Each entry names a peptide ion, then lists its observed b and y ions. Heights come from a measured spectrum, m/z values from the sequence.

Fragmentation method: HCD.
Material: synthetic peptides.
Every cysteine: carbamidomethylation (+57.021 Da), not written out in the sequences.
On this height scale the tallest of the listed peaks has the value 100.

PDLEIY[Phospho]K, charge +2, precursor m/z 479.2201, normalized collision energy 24
147.113[9] "y1"
213.087[89] "b2"
326.171[24] "b3"
390.142[33] "y2"
455.214[22] "b4"
503.227[44] "y3"
568.298[6] "b5"
632.269[33] "y4"
745.353[100] "y5"
811.327[6] "b6"
860.380[96] "y6"

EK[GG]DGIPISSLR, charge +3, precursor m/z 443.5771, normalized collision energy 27
175.119[4] "y1"
288.203[1] "y2"
336.706[73] "y6 2+"
372.188[5] "b2"
375.235[7] "y3"
377.690[5] "b6 2+"
462.267[100] "y4"
487.215[2] "b3"
544.236[2] "b4"
575.351[30] "y5"
657.320[27] "b5"
672.404[41] "y6"
754.373[2] "b6"

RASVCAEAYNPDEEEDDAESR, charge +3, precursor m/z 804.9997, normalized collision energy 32
158.092[1] "b3 2+"
175.119[6] "y1"
228.146[1] "b2"
262.151[32] "y2"
287.642[5] "b5 2+"
315.178[2] "b3"
323.160[7] "b6 2+"
387.682[20] "b7 2+"
391.194[9] "y3"
414.246[10] "b4"
423.200[14] "b8 2+"
462.231[33] "y4"
561.753[2] "b10 2+"
574.277[22] "b5"
577.258[28] "y5"
610.280[2] "b11 2+"
645.314[24] "b6"
646.250[65] "y11 2+"
692.285[30] "y6"
703.271[5] "y12 2+"
774.356[67] "b7"
821.327[39] "y7"
845.393[100] "b8"
950.370[34] "y8"
1008.457[46] "b9"
1079.412[35] "y9"
1122.500[68] "b10"
1194.439[24] "y10"
1291.492[74] "y11"
1334.579[3] "b12"
1405.535[10] "y12"
1463.622[1] "b13"
1568.598[3] "y13"

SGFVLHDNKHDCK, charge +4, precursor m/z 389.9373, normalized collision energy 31
145.061[21] "b2"
147.113[12] "y1"
280.118[11] "y4 2+"
292.129[6] "b3"
307.143[64] "y2"
344.166[1] "y5 2+"
351.823[9] "y8 3+"
389.517[9] "y9 3+"
401.187[10] "y6 2+"
422.170[18] "y3"
422.540[8] "y10 3+"
458.701[10] "y7 2+"
471.563[5] "y11 3+"
490.570[4] "y12 3+"
527.230[100] "y8 2+"
559.229[28] "y4"
583.772[59] "y9 2+"
633.306[32] "y10 2+"
687.324[5] "y5"
801.367[11] "y6"
916.394[28] "y7"
1053.453[6] "y8"

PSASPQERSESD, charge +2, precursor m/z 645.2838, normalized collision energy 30
134.045[1] "y1"
185.092[28] "b2"
221.077[8] "y2"
256.129[21] "b3"
343.161[40] "b4"
440.214[2] "b5"
474.207[17] "y8 2+"
517.723[5] "y9 2+"
535.249[16] "b10 2+"
578.765[13] "b11 2+"
593.253[6] "y5"
697.315[2] "b7"
722.295[7] "y6"
850.354[6] "y7"
853.416[2] "b8"
947.406[100] "y8"
1034.438[38] "y9"
1069.491[3] "b10"
1105.476[37] "y10"
1192.508[42] "y11"

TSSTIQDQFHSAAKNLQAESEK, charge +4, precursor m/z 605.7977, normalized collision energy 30
147.113[19] "y1"
189.087[100] "b2"
276.119[5] "b3"
276.155[4] "y2"
363.187[19] "y3"
377.167[3] "b4"
471.576[6] "y13 3+"
492.230[9] "y4"
523.777[8] "y9 2+"
559.296[6] "y10 2+"
563.267[30] "y5"
577.288[1] "b16 3+"
594.815[5] "y11 2+"
601.627[30] "y16 3+"
638.331[64] "y12 2+"
644.313[65] "y17 3+"
682.008[75] "y18 3+"
691.326[26] "y6"
706.860[35] "y13 2+"
715.691[22] "y19 3+"
744.701[40] "y20 3+"
773.712[8] "y21 3+"
780.394[26] "y14 2+"
804.410[22] "y7"
844.424[27] "y15 2+"
901.937[97] "y16 2+"
918.453[29] "y8"
965.966[97] "y17 2+"
1022.508[36] "y18 2+"
1046.548[6] "y9"
1073.014[3] "b20 2+"
1117.585[3] "y10"
1188.622[6] "y11"
1275.654[6] "y12"

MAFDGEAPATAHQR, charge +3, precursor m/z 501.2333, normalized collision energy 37
175.119[10] "y1"
203.085[20] "b2"
220.622[2] "y3 2+"
256.140[2] "y4 2+"
303.178[7] "y2"
306.664[3] "y5 2+"
342.183[3] "y6 2+"
390.709[35] "y7 2+"
426.228[8] "y8 2+"
440.236[14] "y3"
511.274[13] "y4"
519.260[2] "y10 2+"
576.773[2] "y11 2+"
612.321[29] "y5"
683.358[20] "y6"
780.411[100] "y7"
851.448[23] "y8"
980.491[3] "y9"
1037.512[10] "y10"
1152.539[5] "y11"

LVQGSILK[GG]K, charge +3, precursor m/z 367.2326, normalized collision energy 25
147.113[21] "y1"
213.160[39] "b2"
251.671[6] "y3 2+"
308.213[4] "y4 2+"
341.218[6] "b3"
351.729[6] "y5 2+"
389.251[77] "y2"
398.240[11] "b4"
444.269[5] "y7 2+"
485.272[15] "b5"
502.335[100] "y3"
615.419[21] "y4"
702.451[32] "y5"
759.472[46] "y6"

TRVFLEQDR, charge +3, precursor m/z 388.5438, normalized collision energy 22
175.119[11] "y1"
209.606[3] "y3 2+"
252.650[3] "b4 2+"
258.156[5] "b2"
274.127[2] "y4 2+"
290.146[13] "y2"
309.192[5] "b5 2+"
330.669[4] "y5 2+"
357.224[14] "b3"
373.713[4] "b6 2+"
418.204[64] "y3"
504.293[100] "b4"
547.247[67] "y4"
617.377[44] "b5"
660.331[11] "y5"
746.420[7] "b6"

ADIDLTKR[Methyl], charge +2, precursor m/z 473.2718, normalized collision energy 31
187.071[19] "b2"
189.135[19] "y1"
266.184[8] "y4 2+"
300.155[5] "b3"
317.230[8] "y2"
323.698[21] "y5 2+"
380.240[54] "y6 2+"
415.182[11] "b4"
418.277[34] "y3"
437.753[28] "y7 2+"
528.266[1] "b5"
531.361[45] "y4"
646.388[100] "y5"
759.472[24] "y6"
874.499[6] "y7"

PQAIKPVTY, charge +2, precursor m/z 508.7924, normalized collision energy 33
182.081[93] "y1"
226.119[100] "b2"
283.129[75] "y2"
297.156[54] "b3"
318.197[6] "b6 2+"
360.718[2] "y6 2+"
367.732[13] "b7 2+"
382.197[2] "y3"
410.240[36] "b4"
418.255[16] "b8 2+"
460.266[3] "y8 2+"
479.250[80] "y4"
538.335[14] "b5"
607.345[36] "y5"
635.388[5] "b6"
720.429[18] "y6"
734.456[25] "b7"
791.466[56] "y7"
835.504[6] "b8"
919.525[15] "y8"

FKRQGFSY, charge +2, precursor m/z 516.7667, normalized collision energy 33
182.081[85] "y1"
269.113[100] "y2"
276.171[3] "b2"
309.180[1] "b5 2+"
382.714[23] "b6 2+"
416.182[2] "y3"
426.230[42] "b7 2+"
432.272[11] "b3"
443.233[21] "y7 2+"
560.330[7] "b4"
617.352[27] "b5"
757.363[52] "y6"
764.420[55] "b6"
851.452[16] "b7"
885.458[16] "y7"

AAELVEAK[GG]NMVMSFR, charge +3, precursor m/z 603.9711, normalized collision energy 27
143.081[41] "b2"
175.119[15] "y1"
270.634[3] "y4 2+"
272.124[51] "b3"
322.187[8] "y2"
385.208[28] "b4"
385.688[3] "y6 2+"
409.219[37] "y3"
484.277[13] "b5"
520.772[4] "b9 2+"
540.260[100] "y4"
563.778[13] "y8 2+"
586.292[7] "b10 2+"
599.297[16] "y9 2+"
613.319[11] "b6"
639.328[60] "y5"
663.818[22] "y10 2+"
684.356[5] "b7"
713.352[45] "y11 2+"
769.895[24] "y12 2+"
770.369[36] "y6"
834.416[20] "y13 2+"
884.412[39] "y7"
926.494[4] "b8"
1040.537[7] "b9"
1126.550[9] "y8"
1171.578[5] "b10"
1197.587[10] "y9"
1326.629[5] "y10"